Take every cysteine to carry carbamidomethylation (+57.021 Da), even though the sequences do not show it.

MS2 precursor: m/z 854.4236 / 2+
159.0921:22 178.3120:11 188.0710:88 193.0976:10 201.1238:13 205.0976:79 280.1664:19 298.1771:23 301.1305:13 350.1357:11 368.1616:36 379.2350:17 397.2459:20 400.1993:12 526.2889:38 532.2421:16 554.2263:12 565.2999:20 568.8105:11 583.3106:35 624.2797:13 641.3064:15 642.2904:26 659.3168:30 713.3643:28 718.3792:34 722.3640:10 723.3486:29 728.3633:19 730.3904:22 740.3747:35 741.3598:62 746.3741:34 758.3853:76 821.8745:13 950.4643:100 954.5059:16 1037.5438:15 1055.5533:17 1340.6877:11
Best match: TGSLNWVPVTVEGYW
How sure: 99%
Calculated mass: 1706.8304 Da; Intensity explained: 68%; Backbone bonds with an ion: 7 of 14; Order not shown by the fragments: T1-W6, P8-V9, E12-G13
Fragment assignments: {"y8": 950.4643, "y1": 205.0976, "b7": 758.3853, "b7-17": 741.3598, "internal-PVTVE": 526.2889, "y2": 368.1616, "internal-PVTVEG": 583.3106, "b7-18": 740.3747, "b6": 659.3168, "b6-17": 642.2904, "internal-PVT": 298.1771, "a7": 730.3904, "imm. W": 159.0921, "internal-VPVT": 397.2459, "internal-PVT-18": 280.1664, "b10": 1055.5533, "b9": 954.5059, "b6-18": 641.3064, "b10-18": 1037.5438, "internal-SL": 201.1238, "internal-NW": 301.1305, "y4": 554.2263, "internal-NWV": 400.1993, "b13": 1340.6877, "internal-EGY": 350.1357}

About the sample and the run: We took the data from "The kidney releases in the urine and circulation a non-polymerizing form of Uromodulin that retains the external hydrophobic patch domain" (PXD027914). Species sampled: Homo sapiens. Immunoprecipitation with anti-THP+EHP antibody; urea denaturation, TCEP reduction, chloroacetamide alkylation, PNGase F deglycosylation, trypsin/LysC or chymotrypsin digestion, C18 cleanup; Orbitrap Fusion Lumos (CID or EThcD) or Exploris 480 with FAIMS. Experimental condition: method: Orbitrap Fusion Lumos, chymotrypsin digest, EThcD. Digestion was done with chymotrypsin. How were the ions fragmented? By HCD.